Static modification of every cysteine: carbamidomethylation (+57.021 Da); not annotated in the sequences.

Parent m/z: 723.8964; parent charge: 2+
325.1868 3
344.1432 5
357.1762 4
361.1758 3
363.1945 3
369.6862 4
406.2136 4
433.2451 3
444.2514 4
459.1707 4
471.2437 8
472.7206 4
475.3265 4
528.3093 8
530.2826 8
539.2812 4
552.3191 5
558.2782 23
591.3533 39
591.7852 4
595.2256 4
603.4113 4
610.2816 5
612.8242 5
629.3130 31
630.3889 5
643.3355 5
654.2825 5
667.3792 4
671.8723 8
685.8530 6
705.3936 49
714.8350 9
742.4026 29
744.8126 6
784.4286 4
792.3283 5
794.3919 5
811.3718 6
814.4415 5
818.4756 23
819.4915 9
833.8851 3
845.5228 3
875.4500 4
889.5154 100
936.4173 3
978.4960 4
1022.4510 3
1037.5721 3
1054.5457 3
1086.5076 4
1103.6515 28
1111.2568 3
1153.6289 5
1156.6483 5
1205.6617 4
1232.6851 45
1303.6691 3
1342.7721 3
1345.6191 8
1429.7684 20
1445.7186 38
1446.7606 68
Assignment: DVEK(hib)ALNPTVFK
Reliability: 90%
Monoisotopic mass: 1445.7766 Da; Precursor mass error: +1.1 ppm; Matched intensity: 54%; Bonds covered: 8 of 11; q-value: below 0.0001; Order not fixed by the main ion series: D1-V2, P8-T9, F11-K12
Peak annotations:
889.52  y8
705.39  y6
1232.69  y10
591.35  y5
629.31  b5
742.40  b6
1103.65  y9
818.48  y7
558.28  b4
530.28  a4
344.14  b3
1153.63  b10
552.32  y9 2+
1054.55  b9
325.19  int(LNP)
363.19  b6-NH3 2+

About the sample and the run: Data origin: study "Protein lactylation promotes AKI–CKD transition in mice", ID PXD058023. Species: Mus musculus. Conditions of this sample: material: kidney. The peptides come from proteins digested with trypsin. Measured on timsTOF Pro. Charge deconvolution was applied to those fragments whose charge was readable.